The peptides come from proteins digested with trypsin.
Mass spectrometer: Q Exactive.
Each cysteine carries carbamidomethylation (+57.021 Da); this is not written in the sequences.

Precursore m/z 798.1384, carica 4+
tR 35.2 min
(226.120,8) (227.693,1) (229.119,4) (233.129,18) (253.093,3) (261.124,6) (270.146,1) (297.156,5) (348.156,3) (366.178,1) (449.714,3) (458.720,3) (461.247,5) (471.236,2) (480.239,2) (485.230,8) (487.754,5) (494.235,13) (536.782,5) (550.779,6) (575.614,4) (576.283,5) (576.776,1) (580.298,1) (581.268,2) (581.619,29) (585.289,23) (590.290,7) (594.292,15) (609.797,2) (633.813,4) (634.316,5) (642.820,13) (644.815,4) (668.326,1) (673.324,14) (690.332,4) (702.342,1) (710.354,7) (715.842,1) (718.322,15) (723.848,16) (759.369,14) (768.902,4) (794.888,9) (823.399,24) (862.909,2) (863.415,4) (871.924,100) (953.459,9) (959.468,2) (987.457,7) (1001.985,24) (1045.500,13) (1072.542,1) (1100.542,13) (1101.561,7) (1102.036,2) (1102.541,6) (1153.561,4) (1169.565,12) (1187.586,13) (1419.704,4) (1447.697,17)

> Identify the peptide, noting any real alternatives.
* VETHNHPTAISPYPGAATGAGGEIRDEGATGR: confident

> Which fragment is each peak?
226.12 internal PGA | 229.12 b2 | 233.13 internal PY-28 | 261.12 internal PY | 270.15 internal PTA | 297.16 internal PGAA | 348.16 internal SPY | 449.71 b8-18(2+) | 458.72 b8(2+) | 461.25 y5 | 485.23 b9-18(2+) | 487.75 y9(2+) | 494.24 b9(2+) | 550.78 b10(2+) | 581.27 b5 | 581.62 y19(3+) | 585.29 b11-18(2+) | 590.29 y6 | 594.29 b11(2+) | 633.81 b12-18(2+) | 634.32 b12-18(2+) 13C | 642.82 b12(2+) | 644.82 y13(2+) | 668.33 y21(3+) | 673.32 y14(2+) | 690.33 a6 | 715.84 b13-17(2+) | 718.32 b6 | 723.85 y15(2+) | 759.37 y16(2+) | 794.89 y17(2+) | 823.40 y18(2+) | 863.42 b17-18(2+) | 871.92 y19(2+) | 953.46 y20(2+) | 959.47 a9 | 987.46 b9 | 1001.99 y21(2+) | 1045.50 y22(2+) | 1100.54 b10 | 1102.04 y23(2+) | 1169.57 b11-18 | 1187.59 b11 | 1419.70 a13 | 1447.70 b13

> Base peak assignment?
What appears at m/z 871.924 is y19(2+), namely the last 19 residues (PGAATGAGGEIRDEGATGR), charge 2+.